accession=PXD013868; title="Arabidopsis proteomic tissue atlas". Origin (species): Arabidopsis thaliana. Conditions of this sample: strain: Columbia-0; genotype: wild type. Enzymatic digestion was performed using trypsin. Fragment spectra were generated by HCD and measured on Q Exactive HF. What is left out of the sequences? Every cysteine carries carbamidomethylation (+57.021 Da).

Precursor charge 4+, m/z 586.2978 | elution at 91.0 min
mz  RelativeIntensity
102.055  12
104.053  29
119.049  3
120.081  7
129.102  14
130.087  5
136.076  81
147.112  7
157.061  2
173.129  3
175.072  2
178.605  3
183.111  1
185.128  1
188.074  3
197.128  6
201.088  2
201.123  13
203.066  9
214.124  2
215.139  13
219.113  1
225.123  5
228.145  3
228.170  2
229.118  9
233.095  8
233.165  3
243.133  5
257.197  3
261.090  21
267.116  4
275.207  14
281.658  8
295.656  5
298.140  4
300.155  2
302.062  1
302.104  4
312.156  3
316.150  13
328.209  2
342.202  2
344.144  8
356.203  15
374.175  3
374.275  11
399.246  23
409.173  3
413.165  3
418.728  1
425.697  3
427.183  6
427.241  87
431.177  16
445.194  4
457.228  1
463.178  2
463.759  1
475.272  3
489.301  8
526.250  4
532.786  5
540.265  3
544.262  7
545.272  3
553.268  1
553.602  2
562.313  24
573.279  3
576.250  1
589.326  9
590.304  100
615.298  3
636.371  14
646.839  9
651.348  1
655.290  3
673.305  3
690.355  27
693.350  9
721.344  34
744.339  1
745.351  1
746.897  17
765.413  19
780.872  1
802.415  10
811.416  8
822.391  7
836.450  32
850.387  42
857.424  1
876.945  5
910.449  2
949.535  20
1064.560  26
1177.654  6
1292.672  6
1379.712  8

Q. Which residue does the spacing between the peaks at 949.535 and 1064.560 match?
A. The separation is 115.025, consistent with aspartate (D) at residue mass 115.027.

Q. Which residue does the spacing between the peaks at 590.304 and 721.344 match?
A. The gap amounts to 131.040; the matching residue is methionine (M) at residue mass 131.040.

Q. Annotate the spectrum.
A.
- 102.055: imm. E
- 104.053: imm. M
- 120.081: imm. F
- 129.102: y1-H2O
- 130.087: y1-NH3
- 136.076: imm. Y
- 147.112: y1
- 173.129: int(LS-CO)
- 175.072: int(SD-CO)
- 178.605: b3²⁺
- 183.111: int(LS-H2O)
- 185.128: int(LA)
- 201.088: int(AE)
- 201.123: int(LS)
- 203.066: int(SD)
- 214.124: b4²⁺
- 215.139: int(EL-CO)
- 225.123: int(EL-H2O)
- 228.145: b2
- 228.170: int(VK)
- 229.118: int(DL)
- 233.095: int(ME-CO)
- 243.133: int(EL)
- 257.197: y2-H2O
- 261.090: int(ME)
- 275.207: y2
- 295.656: b5²⁺
- 298.140: int(LSD-H2O)
- 300.155: int(DLA)
- 316.150: int(LSD)
- 328.209: a3
- 342.202: int(LDL)
- 344.144: int(DLD)
- 356.203: b3
- 374.175: int(MEL)
- 374.275: y3
- 399.246: a4
- 418.728: y7²⁺
- 425.697: b7²⁺
- 427.241: b4
- 431.177: int(SDLD)
- 445.194: int(ELSD)
- 457.228: int(DLDL)
- 463.178: int(AEFD)
- 475.272: y8²⁺
- 489.301: y4
- 532.786: y9²⁺
- 562.313: a5
- 573.279: b5-NH3
- 589.326: y10²⁺
- 590.304: b5
- 636.371: y5
- 646.839: y11²⁺
- 690.355: y12²⁺
- 693.350: a6
- 721.344: b6
- 745.351: b13-NH3²⁺
- 746.897: y13²⁺
- 765.413: y6
- 780.872: b14-NH3²⁺
- 802.415: y14-H2O²⁺
- 811.416: y14²⁺
- 822.391: a7
- 836.450: y7
- 850.387: b7
- 876.945: y15²⁺
- 949.535: y8
- 1064.560: y9
- 1177.654: y10
- 1292.672: y11
- 1379.712: y12

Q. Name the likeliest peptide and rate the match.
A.
- RAQAYMELSDLDLAEFDVKK: 99%

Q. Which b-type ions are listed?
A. b2, b3, b4, b5, b6 and b7.

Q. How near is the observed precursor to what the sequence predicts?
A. Calculated m/z: 586.2979; error: -0.1 ppm.